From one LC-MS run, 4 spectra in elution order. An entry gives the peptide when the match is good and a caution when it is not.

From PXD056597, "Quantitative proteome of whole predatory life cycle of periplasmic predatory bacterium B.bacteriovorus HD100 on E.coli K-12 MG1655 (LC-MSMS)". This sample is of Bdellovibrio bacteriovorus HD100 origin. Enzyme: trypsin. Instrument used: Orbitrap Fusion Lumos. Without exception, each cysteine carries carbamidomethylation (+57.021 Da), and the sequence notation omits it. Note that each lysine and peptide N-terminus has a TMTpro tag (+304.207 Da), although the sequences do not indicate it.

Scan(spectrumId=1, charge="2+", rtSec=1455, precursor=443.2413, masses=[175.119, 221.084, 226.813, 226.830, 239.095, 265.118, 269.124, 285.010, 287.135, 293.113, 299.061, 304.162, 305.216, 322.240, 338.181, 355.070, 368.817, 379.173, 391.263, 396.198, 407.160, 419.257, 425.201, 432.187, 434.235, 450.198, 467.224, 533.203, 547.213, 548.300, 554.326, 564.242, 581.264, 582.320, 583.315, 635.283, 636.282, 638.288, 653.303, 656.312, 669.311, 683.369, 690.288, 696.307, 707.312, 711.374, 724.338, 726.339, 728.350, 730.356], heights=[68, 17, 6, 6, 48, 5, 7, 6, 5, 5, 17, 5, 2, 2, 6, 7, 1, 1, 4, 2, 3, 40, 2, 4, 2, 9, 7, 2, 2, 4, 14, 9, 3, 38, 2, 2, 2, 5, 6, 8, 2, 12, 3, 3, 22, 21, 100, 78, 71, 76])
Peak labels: -
Best candidate: unknown

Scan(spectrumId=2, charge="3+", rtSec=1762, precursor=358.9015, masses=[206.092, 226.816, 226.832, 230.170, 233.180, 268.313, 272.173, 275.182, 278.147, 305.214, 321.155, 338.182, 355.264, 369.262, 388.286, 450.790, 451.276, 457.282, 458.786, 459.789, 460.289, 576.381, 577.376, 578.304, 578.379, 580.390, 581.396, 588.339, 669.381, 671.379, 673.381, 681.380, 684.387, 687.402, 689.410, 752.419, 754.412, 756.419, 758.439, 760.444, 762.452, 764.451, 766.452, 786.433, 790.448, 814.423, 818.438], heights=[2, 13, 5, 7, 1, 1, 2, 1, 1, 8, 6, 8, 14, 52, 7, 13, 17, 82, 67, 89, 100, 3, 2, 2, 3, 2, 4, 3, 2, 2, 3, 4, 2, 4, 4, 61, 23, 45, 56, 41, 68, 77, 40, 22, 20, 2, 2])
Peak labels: -
Best candidate: unidentified

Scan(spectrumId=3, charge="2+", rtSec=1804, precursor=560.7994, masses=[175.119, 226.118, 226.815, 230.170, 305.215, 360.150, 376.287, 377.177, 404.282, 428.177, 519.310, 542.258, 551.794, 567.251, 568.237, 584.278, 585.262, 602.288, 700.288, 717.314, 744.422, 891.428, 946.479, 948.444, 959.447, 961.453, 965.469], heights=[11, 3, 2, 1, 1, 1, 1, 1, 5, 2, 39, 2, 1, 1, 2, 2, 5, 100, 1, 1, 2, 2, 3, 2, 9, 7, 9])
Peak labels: 175.12 y1 | 377.18 y3 | 602.29 y5 | 717.31 y6 | 404.28 b1 | 519.31 b2 | 744.42 b4 | 946.48 b6 | 360.15 y3-NH3 | 584.28 y5-H2O | 585.26 y5-NH3 | 700.29 y6-NH3 | 376.29 a1 | 551.79 precursor-H2O++ | 226.12 int. PQ | 428.18 int. DPQS | 305.22 whole tag
Best candidate: VDPQSDR (medium)

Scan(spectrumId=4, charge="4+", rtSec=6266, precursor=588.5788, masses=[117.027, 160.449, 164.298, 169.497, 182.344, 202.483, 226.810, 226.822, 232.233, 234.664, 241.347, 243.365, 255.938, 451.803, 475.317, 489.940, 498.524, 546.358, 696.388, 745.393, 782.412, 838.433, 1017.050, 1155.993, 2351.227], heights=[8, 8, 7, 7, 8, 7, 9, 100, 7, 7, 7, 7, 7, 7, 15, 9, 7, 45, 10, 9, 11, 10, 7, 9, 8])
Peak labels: -
Best candidate: not identified